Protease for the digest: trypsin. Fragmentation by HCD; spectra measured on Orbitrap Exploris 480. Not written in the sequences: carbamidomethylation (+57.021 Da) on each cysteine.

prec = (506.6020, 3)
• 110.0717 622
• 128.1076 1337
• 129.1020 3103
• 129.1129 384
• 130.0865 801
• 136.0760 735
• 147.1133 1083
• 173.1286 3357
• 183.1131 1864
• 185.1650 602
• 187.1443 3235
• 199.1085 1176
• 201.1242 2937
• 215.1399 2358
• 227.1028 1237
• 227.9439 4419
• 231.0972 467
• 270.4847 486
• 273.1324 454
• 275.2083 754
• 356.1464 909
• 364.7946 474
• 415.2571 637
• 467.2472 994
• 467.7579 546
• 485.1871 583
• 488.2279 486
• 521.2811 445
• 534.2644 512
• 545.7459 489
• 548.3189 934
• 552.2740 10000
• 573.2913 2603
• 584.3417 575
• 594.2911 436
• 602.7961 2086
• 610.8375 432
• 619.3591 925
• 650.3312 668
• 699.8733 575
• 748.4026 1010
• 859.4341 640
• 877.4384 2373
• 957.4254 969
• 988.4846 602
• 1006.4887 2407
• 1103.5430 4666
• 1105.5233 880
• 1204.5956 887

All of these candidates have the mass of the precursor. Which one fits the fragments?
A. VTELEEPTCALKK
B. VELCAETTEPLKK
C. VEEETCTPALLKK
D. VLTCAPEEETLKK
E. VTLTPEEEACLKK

E, sequence VTLTPEEEACLKK. b and y ions with a match: 4 for A, 2 for B, 2 for C, 4 for D and 13 for E.

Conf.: 99%
Interpreted peaks: 147.1133 is y1, 275.2083 is y2, 548.3189 is y4, 619.3591 is y5, 748.4026 is y6, 877.4384 is y7, 1006.4887 is y8, 1103.5430 is y9, 552.2740 is y9++, 1204.5956 is y10, 602.7961 is y10++, 201.1242 is b2, 415.2571 is b4, 129.1020 is y1-H2O, 130.0865 is y1-NH3, 859.4341 is y7-H2O, 988.4846 is y8-H2O, 594.2911 is y10-NH3++, 650.3312 is y11-H2O++, 183.1131 is b2-H2O, 173.1286 is a2, 187.1443 is int TL-CO, 199.1085 is int TP, 215.1399 is int TL, 227.1028 is int PE, 356.1464 is int PEE, 485.1871 is int PEEE